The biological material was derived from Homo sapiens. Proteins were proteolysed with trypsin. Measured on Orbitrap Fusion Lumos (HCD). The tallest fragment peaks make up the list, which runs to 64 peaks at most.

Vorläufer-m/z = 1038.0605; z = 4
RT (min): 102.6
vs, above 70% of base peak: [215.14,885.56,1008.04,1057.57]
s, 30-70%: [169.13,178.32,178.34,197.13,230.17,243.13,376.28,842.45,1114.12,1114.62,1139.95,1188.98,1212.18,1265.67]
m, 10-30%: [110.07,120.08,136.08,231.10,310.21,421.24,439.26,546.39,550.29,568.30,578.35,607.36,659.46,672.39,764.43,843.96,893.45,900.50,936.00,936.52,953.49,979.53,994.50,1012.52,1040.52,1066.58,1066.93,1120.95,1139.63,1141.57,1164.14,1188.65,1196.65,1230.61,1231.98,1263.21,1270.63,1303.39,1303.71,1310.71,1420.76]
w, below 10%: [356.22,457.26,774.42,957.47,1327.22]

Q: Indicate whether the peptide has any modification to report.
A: Yes. To be listed: a TMT 6/10/11-plex tag on K9, carbamidomethylation on C22 and a TMT 6/10/11-plex tag on K34.

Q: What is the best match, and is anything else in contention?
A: ELLTEFGYK[TMT6plex]GEETPVIVGSALC[Carbamidomethyl]ALEGRDPELGLK[TMT6plex], 0.99

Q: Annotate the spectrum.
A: 120.08 imm(F) | 136.08 imm(Y) | 169.13 int PV-CO | 197.13 int PV | 215.14 a2 | 230.17 tag ion | 231.10 int TE | 243.13 b2 | 310.21 int PVI | 356.22 b3 | 376.28 y1 | 439.26 b4-H2O | 457.26 b4 | 546.39 y3 | 568.30 b5-H2O | 578.35 int GYK[TMT6plex] | 607.36 y9++ | 659.46 y4 | 843.96 y13++ | 885.56 y6 | 900.50 y14++ | 936.00 y15++ | 953.49 b15-NH3++ | 979.53 y16++ | 1008.04 y17++ | 1057.57 y18++ | 1114.12 y19++ | 1114.62 y19++ M+1 | 1139.63 y28+++ | 1188.65 y29+++ | 1188.98 y29+++ M+1 | 1212.18 y21++ | 1310.71 b9 | 1327.22 y23++

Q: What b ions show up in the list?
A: b2, b3, b4 and b9.

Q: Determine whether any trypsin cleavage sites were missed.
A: It contains 2, located after K9 and R27.